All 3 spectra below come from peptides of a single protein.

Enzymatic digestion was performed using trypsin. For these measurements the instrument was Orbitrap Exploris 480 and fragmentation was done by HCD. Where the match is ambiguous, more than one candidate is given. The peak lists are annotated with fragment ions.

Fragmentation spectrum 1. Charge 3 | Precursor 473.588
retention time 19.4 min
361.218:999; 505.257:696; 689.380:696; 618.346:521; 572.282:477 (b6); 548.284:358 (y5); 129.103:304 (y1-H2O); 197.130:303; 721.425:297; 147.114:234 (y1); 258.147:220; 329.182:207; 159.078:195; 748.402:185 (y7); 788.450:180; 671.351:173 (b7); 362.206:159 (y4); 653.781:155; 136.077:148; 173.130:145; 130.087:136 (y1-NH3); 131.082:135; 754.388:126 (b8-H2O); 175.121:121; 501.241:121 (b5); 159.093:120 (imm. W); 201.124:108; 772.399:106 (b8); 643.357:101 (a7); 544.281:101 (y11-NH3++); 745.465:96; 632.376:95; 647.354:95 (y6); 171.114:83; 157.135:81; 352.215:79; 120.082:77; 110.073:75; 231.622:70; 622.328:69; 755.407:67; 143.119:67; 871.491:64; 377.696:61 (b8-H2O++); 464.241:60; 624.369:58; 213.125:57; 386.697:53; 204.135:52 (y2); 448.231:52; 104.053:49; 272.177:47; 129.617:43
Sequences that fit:
1) TRGDAAVTVWGTGK (confidence 99%)
Another precursor seems to contribute: SAVALGMAAR, 2+, precursor 473.76. Ions: 159.078 b2 | 175.121 y1 | 258.147 b3 | 329.182 b4 | 505.257 y5 | 618.346 y6 | 689.380 y7 | 788.450 y8

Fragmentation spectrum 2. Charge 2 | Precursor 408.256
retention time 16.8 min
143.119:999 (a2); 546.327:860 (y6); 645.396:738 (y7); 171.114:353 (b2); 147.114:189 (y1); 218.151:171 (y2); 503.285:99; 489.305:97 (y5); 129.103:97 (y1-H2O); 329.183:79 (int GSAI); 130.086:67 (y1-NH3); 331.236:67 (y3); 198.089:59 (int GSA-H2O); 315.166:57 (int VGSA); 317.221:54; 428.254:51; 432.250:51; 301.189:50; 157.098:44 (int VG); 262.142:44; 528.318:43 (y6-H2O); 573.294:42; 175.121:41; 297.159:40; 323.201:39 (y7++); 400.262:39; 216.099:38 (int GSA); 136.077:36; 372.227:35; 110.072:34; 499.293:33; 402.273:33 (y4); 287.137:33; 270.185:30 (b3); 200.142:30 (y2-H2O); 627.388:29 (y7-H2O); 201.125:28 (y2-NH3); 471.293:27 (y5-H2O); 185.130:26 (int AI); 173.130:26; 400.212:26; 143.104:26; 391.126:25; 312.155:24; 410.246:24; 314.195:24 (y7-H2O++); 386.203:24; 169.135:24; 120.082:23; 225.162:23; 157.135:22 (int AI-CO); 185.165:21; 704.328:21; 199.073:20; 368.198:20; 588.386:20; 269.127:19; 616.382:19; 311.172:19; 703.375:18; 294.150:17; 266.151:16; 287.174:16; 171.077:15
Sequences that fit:
1) GLVGSAIAK (confidence 99%)

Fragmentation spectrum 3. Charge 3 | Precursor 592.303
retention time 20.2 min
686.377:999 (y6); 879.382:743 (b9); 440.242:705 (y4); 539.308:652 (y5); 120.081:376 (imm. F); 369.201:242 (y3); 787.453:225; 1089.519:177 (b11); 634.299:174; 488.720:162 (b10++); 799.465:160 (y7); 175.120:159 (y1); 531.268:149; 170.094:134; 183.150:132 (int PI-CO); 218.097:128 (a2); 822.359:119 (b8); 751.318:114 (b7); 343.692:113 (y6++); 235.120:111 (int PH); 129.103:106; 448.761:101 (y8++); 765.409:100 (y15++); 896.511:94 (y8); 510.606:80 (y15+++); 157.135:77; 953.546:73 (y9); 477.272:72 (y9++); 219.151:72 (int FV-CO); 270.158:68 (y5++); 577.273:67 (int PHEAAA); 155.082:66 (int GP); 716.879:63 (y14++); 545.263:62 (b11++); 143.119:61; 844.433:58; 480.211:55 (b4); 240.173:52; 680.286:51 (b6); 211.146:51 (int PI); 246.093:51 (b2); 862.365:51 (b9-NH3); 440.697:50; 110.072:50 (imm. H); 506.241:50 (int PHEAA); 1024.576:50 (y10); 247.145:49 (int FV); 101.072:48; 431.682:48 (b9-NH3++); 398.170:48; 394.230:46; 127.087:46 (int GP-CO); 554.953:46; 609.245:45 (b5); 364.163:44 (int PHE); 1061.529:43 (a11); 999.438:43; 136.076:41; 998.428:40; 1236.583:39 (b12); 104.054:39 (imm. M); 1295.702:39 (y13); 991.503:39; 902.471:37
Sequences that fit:
1) NMPHEAAAGPIFVAGHR (confidence 99%)

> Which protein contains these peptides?
GDP-L-fucose synthase (fcl, A0A4P6HH43, Solidesulfovibrio carbinolicus).

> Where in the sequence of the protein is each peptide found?
NMPHEAAAGPIFVAGHR (2-18), GLVGSAIAK (19-27), TRGDAAVTVWGTGK (198-211).

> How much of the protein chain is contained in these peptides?
Coverage = 40/318 residues = 13%.